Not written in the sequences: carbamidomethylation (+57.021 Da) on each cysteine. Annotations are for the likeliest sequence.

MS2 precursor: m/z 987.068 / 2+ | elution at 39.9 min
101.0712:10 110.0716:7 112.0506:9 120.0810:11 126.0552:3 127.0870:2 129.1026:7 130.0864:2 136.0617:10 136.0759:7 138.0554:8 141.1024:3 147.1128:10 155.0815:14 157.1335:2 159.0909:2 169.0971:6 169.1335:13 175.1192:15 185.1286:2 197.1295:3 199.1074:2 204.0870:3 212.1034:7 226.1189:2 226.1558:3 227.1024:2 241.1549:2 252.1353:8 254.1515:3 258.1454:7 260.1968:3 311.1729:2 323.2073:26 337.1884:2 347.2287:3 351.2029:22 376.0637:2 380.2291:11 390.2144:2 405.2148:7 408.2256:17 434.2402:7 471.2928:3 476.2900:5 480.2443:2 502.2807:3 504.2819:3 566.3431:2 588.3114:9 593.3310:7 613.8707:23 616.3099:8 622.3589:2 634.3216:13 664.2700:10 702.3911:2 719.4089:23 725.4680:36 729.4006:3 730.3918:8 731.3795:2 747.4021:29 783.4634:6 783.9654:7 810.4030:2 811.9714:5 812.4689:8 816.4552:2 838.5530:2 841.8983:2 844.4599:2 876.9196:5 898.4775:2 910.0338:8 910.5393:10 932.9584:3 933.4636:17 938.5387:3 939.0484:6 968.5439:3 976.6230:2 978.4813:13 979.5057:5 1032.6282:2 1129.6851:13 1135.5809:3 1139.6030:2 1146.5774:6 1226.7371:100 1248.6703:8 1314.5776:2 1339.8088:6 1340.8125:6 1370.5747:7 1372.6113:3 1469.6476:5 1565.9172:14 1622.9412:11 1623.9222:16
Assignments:
- 175.1192: y_1+
- 725.4680: y_6+
- 838.5530: y_7+
- 1032.6282: y_9+
- 1129.6851: y_10+
- 1226.7371: y_11+
- 613.8707: y_11++
- 1339.8088: y_12+
- 1565.9172: y_14+
- 783.4634: y_14++
- 1622.9412: y_15+
- 811.9714: y_15++
- 910.0338: y_17++
- 938.5387: y_18++
- 155.0815: b_2+
- 252.1353: b_3+
- 351.2029: b_4+
- 408.2256: b_5+
- 634.3216: b_7+
- 747.4021: b_8+
- 844.4599: b_9+
- 1135.5809: b_12+
- 1248.6703: b_13+
- 390.2144: b_5-H2O+
- 616.3099: b_7-H2O+
- 729.4006: b_8-H2O+
- 127.0870: a_2+
- 323.2073: a_4+
- 380.2291: a_5+
- 719.4089: a_8+
- 169.1335: PV-CO internal
- 197.1295: PV internal
- 199.1074: PE-CO internal
- 227.1024: PE internal
- 254.1515: GPV internal
- 311.1729: GPVG internal
- 480.2443: PVGPE internal
- 502.2807: PPGHI internal
- 593.3310: PVGPEL internal
- 101.0712: Imm-Q
- 110.0716: Imm-H
- 783.9654: y_14++ iso1
- 812.4689: y_15++ iso1
- 910.5393: y_17++ iso1
- 939.0484: y_18++ iso1
- 1340.8125: y_12+ iso1
Putative peptide: PGPVGPELPPGHIPIQVIR (confidence 99%)
Modifications: none
Chemical formula: C92H149N25O23
Calculated mass: 1972.1258 Da
Matched intensity: 66%
Cleavages seen: 12 of 18
Source protein: BAG family molecular chaperone regulator 3 (BAG3, O95817)
Taxon: Homo sapiens
Precursor neutral mass: 1972.121 Da
Order not shown by the fragments: P6-E7, G11-H12, P14-I18

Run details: The sample derives from Homo sapiens. Sample conditions: run type: fraction series; strain: MHCC97H; material: cells; health: hepatocellular carcinoma; method: Q Exactive, data-dependent LC-MS/MS. The fragmentation method was HCD.